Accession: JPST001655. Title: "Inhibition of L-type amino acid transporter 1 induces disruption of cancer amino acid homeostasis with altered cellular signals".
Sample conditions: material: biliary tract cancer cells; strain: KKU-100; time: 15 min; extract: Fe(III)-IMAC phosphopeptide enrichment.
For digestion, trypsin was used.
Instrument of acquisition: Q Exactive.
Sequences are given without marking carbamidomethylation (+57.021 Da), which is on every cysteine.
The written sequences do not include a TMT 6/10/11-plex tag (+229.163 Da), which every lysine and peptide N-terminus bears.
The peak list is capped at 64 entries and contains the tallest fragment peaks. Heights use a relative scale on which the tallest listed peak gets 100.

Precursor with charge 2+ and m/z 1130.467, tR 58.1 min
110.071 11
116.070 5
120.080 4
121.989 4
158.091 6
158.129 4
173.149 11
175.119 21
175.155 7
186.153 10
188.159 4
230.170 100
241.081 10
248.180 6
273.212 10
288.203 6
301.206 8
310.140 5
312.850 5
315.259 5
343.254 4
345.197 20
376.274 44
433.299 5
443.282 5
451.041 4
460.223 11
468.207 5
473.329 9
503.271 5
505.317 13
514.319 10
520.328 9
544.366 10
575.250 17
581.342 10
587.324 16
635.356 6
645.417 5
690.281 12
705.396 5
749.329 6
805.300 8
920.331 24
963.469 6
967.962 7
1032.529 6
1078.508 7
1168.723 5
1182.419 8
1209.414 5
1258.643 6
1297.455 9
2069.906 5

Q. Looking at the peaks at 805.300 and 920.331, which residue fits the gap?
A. The residue matching the gap of 115.031 is aspartate (D), residue mass 115.027.

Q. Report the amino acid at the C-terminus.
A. Lysine, i.e. K.

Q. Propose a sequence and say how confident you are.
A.
#1 DDDDDDFDDEEAEEK | near certain

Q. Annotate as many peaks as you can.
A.
120.080  F immonium
230.170  cleaved tag
345.197  b1
376.274  y1
460.223  b2
505.317  y2
575.250  b3
690.281  b4
705.396  y4
805.300  b5
920.331  b6
1078.508  y7
1182.419  b8
1297.455  b9